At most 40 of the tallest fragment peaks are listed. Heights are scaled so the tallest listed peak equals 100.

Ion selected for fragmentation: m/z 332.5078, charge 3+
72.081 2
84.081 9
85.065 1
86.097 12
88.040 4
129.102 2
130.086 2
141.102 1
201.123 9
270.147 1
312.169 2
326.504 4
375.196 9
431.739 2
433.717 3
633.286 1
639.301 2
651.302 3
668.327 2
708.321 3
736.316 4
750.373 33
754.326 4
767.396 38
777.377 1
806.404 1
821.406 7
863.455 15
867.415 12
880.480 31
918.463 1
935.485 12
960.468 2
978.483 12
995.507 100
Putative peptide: DIVELQLK + a calcium ion in place of two protons (+37.947 Da) (site open)
Assignment confidence: fairly confident
Peak identities:
995.507	precursor
767.396	y6
750.373	y6-NH3
880.480	y7
863.455	y7-NH3
86.097	L/I immonium
84.081	K-NH3 immonium
201.123	a2
375.196	y6-H2O++
326.504	precursor-H2O+++
88.040	a1
736.316	b6
651.302	y5-NH3
708.321	a6
668.327	y5
129.102	y1-H2O
72.081	V immonium
130.086	y1-NH3
431.739	y7-H2O++

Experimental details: The sample under study is from Arabidopsis thaliana. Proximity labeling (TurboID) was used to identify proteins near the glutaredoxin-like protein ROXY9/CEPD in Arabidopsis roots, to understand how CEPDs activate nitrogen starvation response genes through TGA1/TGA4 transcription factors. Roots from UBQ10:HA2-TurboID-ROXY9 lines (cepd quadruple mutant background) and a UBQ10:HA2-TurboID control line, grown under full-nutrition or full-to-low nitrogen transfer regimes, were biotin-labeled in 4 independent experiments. Experimental condition: strain: Col-0; material: root; treatment: biotin 150 µM, 1 h; extract: streptavidin pull-down of biotinylated proteins. Proteins were cut into peptides with trypsin. Spectra were acquired on Q Exactive HF. Where isotope peaks gave a fragment's charge, it was converted to its singly charged m/z.